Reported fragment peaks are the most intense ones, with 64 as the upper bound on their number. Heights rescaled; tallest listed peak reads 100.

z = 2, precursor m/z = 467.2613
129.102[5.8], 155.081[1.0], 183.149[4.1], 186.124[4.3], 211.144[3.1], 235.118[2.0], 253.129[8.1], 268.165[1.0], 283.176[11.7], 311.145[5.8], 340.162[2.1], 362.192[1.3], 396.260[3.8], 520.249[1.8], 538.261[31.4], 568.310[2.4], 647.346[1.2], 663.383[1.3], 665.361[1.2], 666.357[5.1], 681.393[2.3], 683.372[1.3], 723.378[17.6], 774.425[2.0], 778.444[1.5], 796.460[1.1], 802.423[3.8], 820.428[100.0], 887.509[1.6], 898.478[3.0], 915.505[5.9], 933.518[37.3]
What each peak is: [(253.13, "y2 +PH"), (340.16, "y3 +S"), (538.26, "y5 +PT"), (666.36, "y6 +K"), (723.38, "y7 +G"), (362.19, "y7(2+)"), (820.43, "y8 +P"), (211.14, "b2 +LP"), (268.17, "b3 +G"), (396.26, "b4 +K"), (681.39, "b7 +PTS"), (778.44, "b8 +P"), (235.12, "y2-H2O"), (520.25, "y5-H2O"), (802.42, "y8-H2O"), (663.38, "b7-H2O"), (183.15, "a2"), (933.52, "prec"), (155.08, "internal PG"), (186.12, "internal GK"), (283.18, "internal PGK"), (568.31, "internal PGKPTS")]
Possible sequences:
  LPGKPTSPH, 0.99
PTMs: none | Formula: C42H68N12O12 | Theoretical neutral mass: 932.5080 Da | Intensity explained: 90% | Cleavages seen: 7 of 8 | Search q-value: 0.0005 | Species: Homo sapiens | Neutral mass: 932.508 Da

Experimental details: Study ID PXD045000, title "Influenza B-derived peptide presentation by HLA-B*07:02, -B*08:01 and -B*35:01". The specimen is from Homo sapiens. Recorded for this sample: strain: C1R.B*07:02; material: B-lymphoblastoid cells; genotype: transfected with HLA-B*07:02; treatment: uninfected; extract: HLA class I peptides immunopurified with W6/32 antibody; fraction: pool 5. Prep note: protease digestion skipped. Run on Q Exactive.